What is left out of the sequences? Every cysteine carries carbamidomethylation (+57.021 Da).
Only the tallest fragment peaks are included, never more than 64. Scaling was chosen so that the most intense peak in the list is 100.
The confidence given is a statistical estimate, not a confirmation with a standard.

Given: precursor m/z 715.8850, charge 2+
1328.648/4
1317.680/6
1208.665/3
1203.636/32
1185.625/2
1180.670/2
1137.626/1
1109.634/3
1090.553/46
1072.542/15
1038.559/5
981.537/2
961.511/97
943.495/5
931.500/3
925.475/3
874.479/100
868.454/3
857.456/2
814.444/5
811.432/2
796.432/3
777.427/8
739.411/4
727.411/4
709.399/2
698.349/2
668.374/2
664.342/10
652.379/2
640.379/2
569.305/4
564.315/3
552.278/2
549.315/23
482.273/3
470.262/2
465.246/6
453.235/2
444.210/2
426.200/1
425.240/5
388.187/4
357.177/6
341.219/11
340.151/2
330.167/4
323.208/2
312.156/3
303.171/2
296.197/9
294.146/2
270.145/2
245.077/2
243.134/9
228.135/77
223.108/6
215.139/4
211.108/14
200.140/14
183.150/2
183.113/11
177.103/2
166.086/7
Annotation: 874.479 (y8), 961.511 (y9), 228.135 (b2), 1090.553 (y10), 1203.636 (y11), 549.315 (y5), 1072.542 (y10-H2O), 211.108 (b2-NH3), 200.140 (a2), 341.219 (b3), 664.342 (y6), 243.134 (internal LE), 777.427 (y7), 166.086 (y1), 223.108 (y2), 1317.680 (y12), 357.177 (internal NLE), 943.495 (y9-H2O), 1038.559 (b9), 215.139 (internal LE-CO), 330.167 (internal LES), 1109.634 (a10), 312.156 (internal LES-H2O), 482.273 (internal PIDR), 1208.665 (b11), 1180.670 (a11), 294.146 (y3), 857.456 (y8-NH3), 453.235 (b4-NH3), 444.210 (internal NLES), 652.379 (internal PIDRVA), 323.208 (b3-H2O), 470.262 (b4), 1185.625 (y11-H2O), 1137.626 (b10)
Assignment: LNLESPIDRVAGF (99%)
PTMs: none
Theoretical neutral mass: 1429.7565 Da
Backbone bonds with an ion: 12 of 12
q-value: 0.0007
Protein's organism: Caenorhabditis elegans
Neutral mass: 1429.755 Da
Stretches of unproven order: none

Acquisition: Organism: Caenorhabditis elegans. Sample conditions: strain: syp-4::ha(ie29); gfp::cosa-1(meIs8); genotype: HA-tagged SYP-4, GFP-tagged COSA-1; material: meiotic nuclei from germline; time: young adult (48 hours after L1); medium: peptone-enriched nematode growth medium with E. coli OP50; treatment: bait: anti-HA antibody (SYP-4::HA); extract: anti-HA immunoprecipitation, in-gel digestion. Proteolytic enzyme: chymotrypsin.